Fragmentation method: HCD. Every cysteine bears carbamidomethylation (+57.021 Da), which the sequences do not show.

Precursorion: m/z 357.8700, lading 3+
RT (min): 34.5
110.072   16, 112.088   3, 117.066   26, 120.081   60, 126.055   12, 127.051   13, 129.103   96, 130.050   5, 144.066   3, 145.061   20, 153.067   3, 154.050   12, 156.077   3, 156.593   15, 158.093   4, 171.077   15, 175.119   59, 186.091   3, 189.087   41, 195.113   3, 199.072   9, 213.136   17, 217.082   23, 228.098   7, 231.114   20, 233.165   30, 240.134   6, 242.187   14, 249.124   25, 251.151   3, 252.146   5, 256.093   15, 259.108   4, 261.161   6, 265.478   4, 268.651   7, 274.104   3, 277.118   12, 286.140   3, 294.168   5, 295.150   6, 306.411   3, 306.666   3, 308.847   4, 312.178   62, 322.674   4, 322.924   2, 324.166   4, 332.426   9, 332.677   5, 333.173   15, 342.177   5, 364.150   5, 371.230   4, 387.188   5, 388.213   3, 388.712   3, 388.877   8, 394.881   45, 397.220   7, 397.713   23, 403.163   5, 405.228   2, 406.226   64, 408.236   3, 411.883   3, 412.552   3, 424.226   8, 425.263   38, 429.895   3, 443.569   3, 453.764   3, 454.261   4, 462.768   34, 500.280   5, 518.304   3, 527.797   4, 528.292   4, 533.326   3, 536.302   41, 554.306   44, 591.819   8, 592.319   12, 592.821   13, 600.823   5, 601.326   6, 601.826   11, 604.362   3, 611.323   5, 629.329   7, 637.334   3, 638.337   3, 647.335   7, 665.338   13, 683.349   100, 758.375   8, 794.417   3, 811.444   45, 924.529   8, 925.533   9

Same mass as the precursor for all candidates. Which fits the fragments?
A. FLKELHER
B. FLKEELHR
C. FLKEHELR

Choose B, FLKEELHR. Count the b and y ions that match: 10 for A, 14 for B and 10 for C.

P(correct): 0.99
Fragment annotation:
immonium H 110.072
immonium R-NH3 112.088
immonium F 120.081
y2++ 156.593
y1-NH3 158.093
y1 175.119
y3++ 213.136
a2 233.165
int LK 242.187
int LH 251.151
b2 261.161
y4-H2O++ 268.651
y2-H2O 294.168
y2-NH3 295.150
y7+++ 308.847
y2 312.178
y5-H2O++ 333.173
y5++ 342.177
int LKE 371.230
int KEE 387.188
y6-H2O++ 397.220
y6-NH3++ 397.713
y6++ 406.226
y3-NH3 408.236
y3 425.263
y7-H2O++ 453.764
y7++ 462.768
parent++ 536.302
y4 554.306
b5-H2O 629.329
b5 647.335
y5-H2O 665.338
y5 683.349
y6-NH3 794.417
y6 811.444
y7 924.529
y7 isotope 925.533